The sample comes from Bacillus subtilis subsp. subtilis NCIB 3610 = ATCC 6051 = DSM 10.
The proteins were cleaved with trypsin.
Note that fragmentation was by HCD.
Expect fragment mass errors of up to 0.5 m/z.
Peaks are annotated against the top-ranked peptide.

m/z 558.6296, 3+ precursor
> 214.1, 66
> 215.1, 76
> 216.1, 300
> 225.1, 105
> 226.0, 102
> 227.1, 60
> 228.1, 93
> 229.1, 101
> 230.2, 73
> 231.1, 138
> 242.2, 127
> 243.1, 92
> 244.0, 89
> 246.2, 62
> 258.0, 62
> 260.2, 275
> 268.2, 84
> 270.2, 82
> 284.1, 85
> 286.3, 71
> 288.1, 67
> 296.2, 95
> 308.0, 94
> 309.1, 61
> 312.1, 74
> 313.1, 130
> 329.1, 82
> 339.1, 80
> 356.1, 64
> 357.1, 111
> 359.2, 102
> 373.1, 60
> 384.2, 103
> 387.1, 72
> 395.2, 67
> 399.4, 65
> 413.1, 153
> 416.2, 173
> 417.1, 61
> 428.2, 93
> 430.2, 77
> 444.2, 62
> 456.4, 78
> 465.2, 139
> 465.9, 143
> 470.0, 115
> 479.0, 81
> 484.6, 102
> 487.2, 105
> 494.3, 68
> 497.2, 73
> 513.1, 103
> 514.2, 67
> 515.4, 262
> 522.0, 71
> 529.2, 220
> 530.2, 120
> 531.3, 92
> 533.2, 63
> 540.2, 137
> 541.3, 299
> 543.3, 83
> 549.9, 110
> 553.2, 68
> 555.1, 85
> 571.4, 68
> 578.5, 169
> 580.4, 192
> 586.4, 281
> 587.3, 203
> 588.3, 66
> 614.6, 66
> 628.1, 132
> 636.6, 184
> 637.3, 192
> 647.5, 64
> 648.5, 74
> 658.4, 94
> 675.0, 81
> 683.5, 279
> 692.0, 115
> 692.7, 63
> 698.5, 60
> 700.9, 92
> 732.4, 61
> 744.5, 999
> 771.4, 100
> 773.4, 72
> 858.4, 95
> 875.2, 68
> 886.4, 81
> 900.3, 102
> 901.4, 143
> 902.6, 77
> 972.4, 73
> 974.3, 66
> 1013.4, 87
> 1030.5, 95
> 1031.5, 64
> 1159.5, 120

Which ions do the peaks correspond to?
m/z 260.2: y2 +IK
m/z 658.4: y5 +RLE
m/z 1030.5: y8 +EQD
m/z 1159.5: y9 +E
m/z 580.4: y9^2+
m/z 700.9: y11^2+ +QI
m/z 744.5: y12^2+ +S
m/z 515.4: b5
m/z 242.2: y2-18
m/z 384.2: b4-18
m/z 497.2: b5-18
m/z 246.2: a3
m/z 901.4: b8 or y7
m/z 1031.5: y8 isotope

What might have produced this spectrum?
SVSQIEEQDRLEIK 0.99

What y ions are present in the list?
y2, y5, y8, y9, y11 and y12.